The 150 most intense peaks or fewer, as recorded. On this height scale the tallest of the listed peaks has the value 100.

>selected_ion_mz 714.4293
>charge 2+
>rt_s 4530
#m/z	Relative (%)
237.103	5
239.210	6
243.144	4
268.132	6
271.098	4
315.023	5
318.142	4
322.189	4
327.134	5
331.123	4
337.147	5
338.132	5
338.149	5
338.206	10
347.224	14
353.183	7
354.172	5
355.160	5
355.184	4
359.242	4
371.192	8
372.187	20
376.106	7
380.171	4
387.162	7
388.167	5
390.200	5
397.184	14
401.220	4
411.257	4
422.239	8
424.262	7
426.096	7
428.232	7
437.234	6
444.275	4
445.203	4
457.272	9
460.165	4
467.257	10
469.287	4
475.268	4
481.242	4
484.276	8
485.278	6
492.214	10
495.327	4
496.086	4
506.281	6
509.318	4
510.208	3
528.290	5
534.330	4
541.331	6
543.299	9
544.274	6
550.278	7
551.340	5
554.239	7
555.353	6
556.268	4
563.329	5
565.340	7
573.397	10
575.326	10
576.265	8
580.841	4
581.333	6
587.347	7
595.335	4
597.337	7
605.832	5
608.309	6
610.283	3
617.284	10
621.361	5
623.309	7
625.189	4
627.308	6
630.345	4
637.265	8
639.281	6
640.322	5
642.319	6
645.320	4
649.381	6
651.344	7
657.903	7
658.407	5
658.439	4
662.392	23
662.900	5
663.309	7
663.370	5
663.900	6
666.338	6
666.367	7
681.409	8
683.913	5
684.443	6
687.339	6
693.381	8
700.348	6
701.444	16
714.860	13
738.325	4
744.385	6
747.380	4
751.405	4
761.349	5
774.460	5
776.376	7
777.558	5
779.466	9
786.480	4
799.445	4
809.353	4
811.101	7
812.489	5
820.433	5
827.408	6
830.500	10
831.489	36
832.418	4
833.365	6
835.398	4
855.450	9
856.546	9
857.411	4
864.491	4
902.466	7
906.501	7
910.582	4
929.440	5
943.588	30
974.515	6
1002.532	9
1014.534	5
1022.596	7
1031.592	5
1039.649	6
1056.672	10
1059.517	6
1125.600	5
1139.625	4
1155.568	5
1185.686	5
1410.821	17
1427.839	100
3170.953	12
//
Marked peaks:
347.224 → y3
573.397 → y5
701.444 → y6
830.500 → y7
943.588 → y8
1056.672 → y9
1185.686 → y10
243.144 → b2
372.187 → b3
855.450 → b7
428.232 → b7^2
812.489 → y7-H2O
1039.649 → y9-NH3
354.172 → b3-H2O
355.160 → b3-NH3
467.257 → b4-H2O
581.333 → b5-NH3
1427.839 → precursor
Leading candidate: NKEILEQLLTVK (confidence 99%)
Modified residues: none; Precursor error: +3.2 ppm; Share of listed intensity explained: 25%; Cleavages seen: 7 of 11; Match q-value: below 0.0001; From protein: Protein get1 (get1, Q9HGM2); Location: 46-57; Taxon: Schizosaccharomyces pombe

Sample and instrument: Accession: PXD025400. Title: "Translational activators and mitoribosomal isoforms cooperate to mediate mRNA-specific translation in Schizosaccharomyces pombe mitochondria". The specimen is from Schizosaccharomyces pombe 927. The sample: material: mitochondria; extract: anti-cMyc immunoprecipitate. Enzyme: trypsin. Tandem mass spectra were obtained on timsTOF Pro.